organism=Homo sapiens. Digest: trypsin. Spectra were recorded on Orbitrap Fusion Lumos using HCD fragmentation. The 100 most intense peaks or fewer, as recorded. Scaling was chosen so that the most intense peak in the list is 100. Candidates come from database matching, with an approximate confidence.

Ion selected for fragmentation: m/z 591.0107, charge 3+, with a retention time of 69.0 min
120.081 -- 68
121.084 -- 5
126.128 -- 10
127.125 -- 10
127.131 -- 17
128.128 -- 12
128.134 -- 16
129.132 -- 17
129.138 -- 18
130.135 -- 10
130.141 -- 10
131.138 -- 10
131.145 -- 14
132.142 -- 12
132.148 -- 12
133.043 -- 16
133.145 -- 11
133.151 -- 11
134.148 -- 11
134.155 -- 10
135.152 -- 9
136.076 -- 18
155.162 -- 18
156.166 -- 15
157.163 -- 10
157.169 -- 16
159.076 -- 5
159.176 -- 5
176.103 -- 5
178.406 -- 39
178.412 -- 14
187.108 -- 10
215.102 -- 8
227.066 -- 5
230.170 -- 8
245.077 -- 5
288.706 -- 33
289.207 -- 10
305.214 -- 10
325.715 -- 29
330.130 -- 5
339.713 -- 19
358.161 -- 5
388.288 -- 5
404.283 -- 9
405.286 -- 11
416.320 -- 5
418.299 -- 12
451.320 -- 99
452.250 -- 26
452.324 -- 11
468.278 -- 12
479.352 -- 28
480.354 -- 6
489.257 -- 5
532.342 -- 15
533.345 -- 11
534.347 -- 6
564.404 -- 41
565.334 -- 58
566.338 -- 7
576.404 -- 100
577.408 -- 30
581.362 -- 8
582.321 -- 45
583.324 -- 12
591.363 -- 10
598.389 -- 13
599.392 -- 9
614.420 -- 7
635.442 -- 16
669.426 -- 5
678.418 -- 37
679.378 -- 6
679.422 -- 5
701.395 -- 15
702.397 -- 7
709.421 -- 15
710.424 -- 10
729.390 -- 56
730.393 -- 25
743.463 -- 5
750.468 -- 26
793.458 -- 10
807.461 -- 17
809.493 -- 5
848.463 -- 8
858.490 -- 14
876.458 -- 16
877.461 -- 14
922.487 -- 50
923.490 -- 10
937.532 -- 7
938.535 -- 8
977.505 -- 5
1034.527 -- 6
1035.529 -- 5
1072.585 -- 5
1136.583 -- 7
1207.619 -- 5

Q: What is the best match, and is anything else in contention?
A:
1) (tmtpro)-M(ox)LIEDVDALK(tmtpro) [secure, 99%]

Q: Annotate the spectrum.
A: 451.320 y1; 564.404 y2; 635.442 y3; 750.468 y4; 452.250 b1; 565.334 b2; 678.418 b3; 807.461 b4; 922.487 b5; 1136.583 b7; 1207.619 b8; 614.420 b3-CH4SO; 743.463 b4-CH4SO; 858.490 b5-CH4SO; 1072.585 b7-CH4SO; 330.130 DVD internal; 358.161 IED internal; 305.214 intact tag; 126.128 reporter ion; 127.125 reporter ion; 127.131 reporter ion; 128.128 reporter ion; 128.134 reporter ion; 129.132 reporter ion; 129.138 reporter ion; 130.135 reporter ion; 130.141 reporter ion; 131.138 reporter ion; 131.145 reporter ion; 132.142 reporter ion; 132.148 reporter ion; 133.145 reporter ion; 133.151 reporter ion; 134.148 reporter ion; 134.155 reporter ion; 135.152 reporter ion; 452.324 y1 iso1; 566.338 b2 iso1; 679.422 b3 iso1; 923.490 b5 iso1